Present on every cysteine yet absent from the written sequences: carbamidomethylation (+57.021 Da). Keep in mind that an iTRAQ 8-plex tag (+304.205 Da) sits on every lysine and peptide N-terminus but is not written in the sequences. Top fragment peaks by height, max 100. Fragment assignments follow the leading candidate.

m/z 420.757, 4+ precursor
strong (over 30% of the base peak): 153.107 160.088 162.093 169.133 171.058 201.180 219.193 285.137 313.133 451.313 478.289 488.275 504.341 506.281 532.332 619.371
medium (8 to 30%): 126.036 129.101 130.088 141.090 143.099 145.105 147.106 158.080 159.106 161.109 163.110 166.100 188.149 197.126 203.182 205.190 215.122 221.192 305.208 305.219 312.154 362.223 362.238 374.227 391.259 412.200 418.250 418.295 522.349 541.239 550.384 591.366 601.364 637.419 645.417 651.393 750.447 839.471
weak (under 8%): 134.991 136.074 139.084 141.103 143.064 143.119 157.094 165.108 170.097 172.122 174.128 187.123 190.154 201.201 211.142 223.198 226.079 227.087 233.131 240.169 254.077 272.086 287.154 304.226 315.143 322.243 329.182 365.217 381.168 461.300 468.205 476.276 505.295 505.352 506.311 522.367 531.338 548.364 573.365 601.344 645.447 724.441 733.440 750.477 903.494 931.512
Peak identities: 451.313 is y1 +K, 550.384 is y2 +V, 637.419 is y3 +S, 724.441 is y4 +S, 839.471 is y5 +D, 532.332 is b2 +NI, 645.417 is b3 +L, 391.259 is a1, 504.341 is a2, 305.208 is cleaved tag
Candidates, best first:
1. NILPVDSSVK, confident
Modifications: only the fixed ones
Molecular formula: C61[13C]14H130N18[15N]2O22
Explained intensity: 20%
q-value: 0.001
Protein match: Myocardin-related transcription factor B (Mrtfb, P59759)
Residues: 147-156
Protein's organism: Mus musculus
Measured neutral mass: 1678.999 Da

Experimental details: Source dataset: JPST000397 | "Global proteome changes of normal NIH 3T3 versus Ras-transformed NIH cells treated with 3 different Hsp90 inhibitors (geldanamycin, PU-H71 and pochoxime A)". Organism: Mus musculus. Experimental condition: material: cultured fibroblast cells; time: 24 h treatment; medium: DMEM with 10% fetal bovine serum; mixed in run: normal NIH-3T3 and Ras-transformed NIH-3T3 cells treated with vehicle (DMSO), geldanamycin, PU-H71 or pochoxime A. The protease here was trypsin. Acquired on TripleTOF 5600.